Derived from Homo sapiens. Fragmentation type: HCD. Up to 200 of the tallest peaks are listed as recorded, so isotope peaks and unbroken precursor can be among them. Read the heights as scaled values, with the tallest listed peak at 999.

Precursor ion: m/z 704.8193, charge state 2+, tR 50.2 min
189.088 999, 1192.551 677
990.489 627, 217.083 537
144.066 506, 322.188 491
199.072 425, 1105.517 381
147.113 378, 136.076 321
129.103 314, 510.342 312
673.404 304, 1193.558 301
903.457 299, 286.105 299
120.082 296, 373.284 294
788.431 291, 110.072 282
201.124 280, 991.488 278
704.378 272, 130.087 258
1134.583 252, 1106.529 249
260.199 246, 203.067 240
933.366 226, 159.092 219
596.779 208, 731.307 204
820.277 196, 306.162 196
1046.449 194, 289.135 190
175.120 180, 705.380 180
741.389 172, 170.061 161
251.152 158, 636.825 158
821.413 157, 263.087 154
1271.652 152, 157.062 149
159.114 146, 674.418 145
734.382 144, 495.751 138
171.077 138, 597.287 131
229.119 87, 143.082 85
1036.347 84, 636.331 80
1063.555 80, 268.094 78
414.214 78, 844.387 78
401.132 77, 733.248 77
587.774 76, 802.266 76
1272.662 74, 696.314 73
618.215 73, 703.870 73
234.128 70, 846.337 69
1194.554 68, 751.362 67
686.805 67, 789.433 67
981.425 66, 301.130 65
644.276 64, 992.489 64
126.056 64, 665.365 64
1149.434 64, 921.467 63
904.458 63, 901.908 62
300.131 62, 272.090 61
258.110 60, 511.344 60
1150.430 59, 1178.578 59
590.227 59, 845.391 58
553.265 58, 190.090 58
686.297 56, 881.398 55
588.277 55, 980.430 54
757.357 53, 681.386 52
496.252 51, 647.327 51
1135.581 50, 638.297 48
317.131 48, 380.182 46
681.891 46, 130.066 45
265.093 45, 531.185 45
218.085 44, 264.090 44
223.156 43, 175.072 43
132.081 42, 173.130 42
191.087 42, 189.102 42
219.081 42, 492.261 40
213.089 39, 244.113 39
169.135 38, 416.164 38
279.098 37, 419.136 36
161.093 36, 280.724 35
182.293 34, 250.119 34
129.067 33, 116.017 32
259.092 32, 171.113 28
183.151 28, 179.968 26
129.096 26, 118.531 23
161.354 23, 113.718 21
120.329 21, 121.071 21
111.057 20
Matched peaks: 110.072 imm H, 129.103 y1-H2O, 130.087 y1-NH3, 136.076 imm Y, 147.113 y1, 175.072 SD-CO internal, 189.088 a2, 190.090 a2 isotope, 199.072 b2-H2O, 203.067 SD internal, 217.083 b2, 218.085 b2 isotope, 223.156 HL-CO internal, 251.152 HL internal, 260.199 y2, 279.098 DY internal, 286.105 b3-H2O, 301.130 YH internal, 373.284 y3, 401.132 b4-H2O, 414.214 YHL internal, 419.136 b4, 495.751 y8++, 496.252 y8++ isotope, 510.342 y4, 511.344 y4 isotope, 531.185 DDYH internal, 553.265 y9++, 587.774 y10-H2O++, 588.277 y10-H2O++ isotope, 596.779 y10++, 638.297 y11-H2O++, 673.404 y5, 788.431 y6, 789.433 y6 isotope, 903.457 y7, 904.458 y7 isotope, 990.489 y8, 991.488 y8 isotope, 992.489 y8 2nd isotope, 1036.347 b9, 1105.517 y9, 1106.529 y9 isotope, 1149.434 b10, 1150.430 b10 isotope, 1192.551 y10, 1193.558 y10 isotope, 1194.554 y10 2nd isotope
Likeliest peptide: DTSDSDDYHLLK (99%)
Formula: C59H89N15O25
Precursor error: +6.1 ppm
Matched intensity: 53%
Bond coverage: 10 of 11
Residues whose order the peaks leave open: D1-T2